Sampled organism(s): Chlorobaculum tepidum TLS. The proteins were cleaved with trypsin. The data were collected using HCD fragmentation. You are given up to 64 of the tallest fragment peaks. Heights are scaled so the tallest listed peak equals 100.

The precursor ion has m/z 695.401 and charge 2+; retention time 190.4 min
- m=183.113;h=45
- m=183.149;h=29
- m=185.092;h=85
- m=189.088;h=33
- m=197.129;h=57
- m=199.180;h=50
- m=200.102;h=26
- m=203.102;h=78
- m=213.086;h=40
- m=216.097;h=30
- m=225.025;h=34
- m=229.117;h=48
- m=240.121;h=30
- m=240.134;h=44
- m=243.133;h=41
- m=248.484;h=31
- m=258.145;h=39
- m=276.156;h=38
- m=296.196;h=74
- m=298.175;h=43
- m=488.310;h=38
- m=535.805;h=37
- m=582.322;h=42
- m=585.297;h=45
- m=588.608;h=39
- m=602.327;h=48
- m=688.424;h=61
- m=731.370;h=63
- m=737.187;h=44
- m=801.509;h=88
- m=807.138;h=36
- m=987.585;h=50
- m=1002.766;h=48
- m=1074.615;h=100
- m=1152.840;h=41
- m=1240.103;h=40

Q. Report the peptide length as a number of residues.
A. The peptide has 12 residues.

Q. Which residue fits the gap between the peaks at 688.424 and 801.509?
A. It works out to 113.085, which fits leucine or isoleucine (L/I) (residue mass 113.084).

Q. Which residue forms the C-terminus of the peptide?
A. K (lysine).

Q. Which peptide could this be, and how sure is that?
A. TTLSWLLSLVEK, probability 0.99

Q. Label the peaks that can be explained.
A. y2 = 276.16; y4 = 488.31; y6 = 688.42; y7 = 801.51; y8 = 987.59; y9 = 1074.62; b2 = 203.10; y2-H2O = 258.15; b2-H2O = 185.09; b3-H2O = 298.18

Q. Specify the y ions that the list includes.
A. y2, y4, y6, y7, y8 and y9.

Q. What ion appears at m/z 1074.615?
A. At m/z 1074.615: y9, corresponding to the last 9 residues (SWLLSLVEK), charge 1+.

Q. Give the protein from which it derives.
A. Protein CR006 P-loop domain-containing protein (CT0683, Q8KEK5), residues 41 to 52.

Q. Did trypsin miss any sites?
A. No missed sites.